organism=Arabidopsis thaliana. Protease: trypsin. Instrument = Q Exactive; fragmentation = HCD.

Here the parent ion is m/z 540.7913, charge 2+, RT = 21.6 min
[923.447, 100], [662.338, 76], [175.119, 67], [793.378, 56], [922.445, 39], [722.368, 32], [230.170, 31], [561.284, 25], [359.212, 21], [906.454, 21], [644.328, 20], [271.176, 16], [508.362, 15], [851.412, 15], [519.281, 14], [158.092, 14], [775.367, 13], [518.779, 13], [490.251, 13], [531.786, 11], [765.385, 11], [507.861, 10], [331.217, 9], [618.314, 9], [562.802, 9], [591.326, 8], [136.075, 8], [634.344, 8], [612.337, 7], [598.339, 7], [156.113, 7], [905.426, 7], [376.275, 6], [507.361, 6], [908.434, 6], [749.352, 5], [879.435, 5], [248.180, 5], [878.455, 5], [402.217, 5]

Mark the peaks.
mz,ion
175.119,y1 +R
591.326,y5
722.368,y6 +M
359.212,b1 +(+229.16)-E
490.251,b2 +M
561.284,b3 +A
662.338,b4 +T
793.378,b5 +M
906.454,b6 +L
158.092,y1-NH3
271.176,y2-NH3
402.217,y3-NH3
644.328,b4-H2O
775.367,b5-H2O
331.217,a1
634.344,a4
765.385,a5
531.786,parent-H2O^2
230.170,tag ion

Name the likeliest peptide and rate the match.
(+229.16)-EMATMLR
Certainty: firm, 99%
Runners-up: none